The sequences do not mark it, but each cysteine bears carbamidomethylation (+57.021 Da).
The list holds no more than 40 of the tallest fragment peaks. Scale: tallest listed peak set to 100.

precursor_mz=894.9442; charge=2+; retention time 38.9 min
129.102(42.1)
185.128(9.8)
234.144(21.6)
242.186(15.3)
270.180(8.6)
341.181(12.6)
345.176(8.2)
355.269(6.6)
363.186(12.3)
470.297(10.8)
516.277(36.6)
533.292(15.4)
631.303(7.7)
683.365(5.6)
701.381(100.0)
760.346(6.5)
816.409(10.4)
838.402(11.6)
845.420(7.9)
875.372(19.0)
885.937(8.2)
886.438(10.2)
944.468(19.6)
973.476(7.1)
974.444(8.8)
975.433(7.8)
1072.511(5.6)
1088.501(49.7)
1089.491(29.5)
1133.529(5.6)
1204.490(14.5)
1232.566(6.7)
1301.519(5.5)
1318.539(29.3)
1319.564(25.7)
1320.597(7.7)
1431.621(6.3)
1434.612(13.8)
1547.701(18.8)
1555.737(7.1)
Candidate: IKLDSCQGADPAGLESK
Posterior probability: 99%
Other contenders: -
Modified residues: only the fixed ones
Molecular formula: C74H125N21O28S
Precursor mass error: +0.8 ppm
Backbone bonds with an ion: 11 of 16
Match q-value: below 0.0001
From protein: Thioredoxin-like protein 1 (100114636, A0A7M7LK12)
Taxon: Nasonia vitripennis
Labelled peaks: {"y7": 701.381, "b10": 1088.501, "y1-H2O": 129.102, "y2": 234.144, "y10": 944.468, "y15": 1547.701, "y5": 533.292, "b2": 242.186, "y14": 1434.612, "y3": 363.186, "y16++": 838.402, "b4": 470.297, "y8": 816.409, "precursor-H2O++ iso1": 886.438, "y3-H2O": 345.176, "precursor-H2O++": 885.937, "b7": 845.420, "b9": 973.476, "b15": 1555.737, "y12": 1232.566, "b3": 355.269, "y7-H2O": 683.365}

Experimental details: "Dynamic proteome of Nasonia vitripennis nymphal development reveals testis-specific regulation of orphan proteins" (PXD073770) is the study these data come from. Origin (species): Nasonia vitripennis. Digestion protease: trypsin. Acquired on Q Exactive HF.